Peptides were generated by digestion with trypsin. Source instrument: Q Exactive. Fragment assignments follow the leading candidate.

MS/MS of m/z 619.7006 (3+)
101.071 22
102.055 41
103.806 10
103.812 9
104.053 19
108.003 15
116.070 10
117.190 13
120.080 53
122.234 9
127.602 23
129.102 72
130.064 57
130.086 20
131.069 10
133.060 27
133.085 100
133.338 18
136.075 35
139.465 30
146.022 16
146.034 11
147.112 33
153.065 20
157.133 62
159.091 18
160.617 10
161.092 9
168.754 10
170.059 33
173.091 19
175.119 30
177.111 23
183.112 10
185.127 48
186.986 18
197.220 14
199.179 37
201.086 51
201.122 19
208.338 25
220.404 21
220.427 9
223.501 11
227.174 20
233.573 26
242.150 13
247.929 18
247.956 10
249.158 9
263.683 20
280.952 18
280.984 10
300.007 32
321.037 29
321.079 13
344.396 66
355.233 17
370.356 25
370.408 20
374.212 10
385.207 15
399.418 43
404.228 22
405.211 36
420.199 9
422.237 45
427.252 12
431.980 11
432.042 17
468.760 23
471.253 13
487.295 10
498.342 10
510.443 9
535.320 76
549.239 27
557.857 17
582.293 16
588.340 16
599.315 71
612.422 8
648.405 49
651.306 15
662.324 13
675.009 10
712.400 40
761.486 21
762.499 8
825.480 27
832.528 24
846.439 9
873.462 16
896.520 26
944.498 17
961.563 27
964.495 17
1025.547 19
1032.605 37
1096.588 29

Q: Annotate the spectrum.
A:
147.112,y1 +K
422.237,y3 +QF
535.320,y4 +I
648.405,y5 +L
761.486,y6 +L
832.528,y7 +A
961.563,y8 +E
1032.605,y9 +A
471.253,b4
599.315,b5 +Q
712.400,b6 +I
825.480,b7 +I
896.520,b8 +A
1025.547,b9 +E
1096.588,b10 +A
129.102,y1-18
130.086,y1-17
404.228,y3-18
405.211,y3-17
582.293,b5-17
355.233,IQI internal
385.207,IAEA internal
427.252,IIAE internal
101.071,immonium Q
102.055,immonium E
120.080,immonium F

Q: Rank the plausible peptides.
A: KNDIQIIAEALLIQFK
Match confidence: 99%
Other possibilities: n/a

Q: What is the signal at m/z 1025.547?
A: m/z 1025.547: b9, the first 9 residues (KNDIQIIAE), charge 1+.

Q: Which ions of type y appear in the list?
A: y1, y3, y4, y5, y6, y7, y8 and y9.

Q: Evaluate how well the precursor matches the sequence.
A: The calculated m/z is 619.6997, so the error is +1.5 ppm.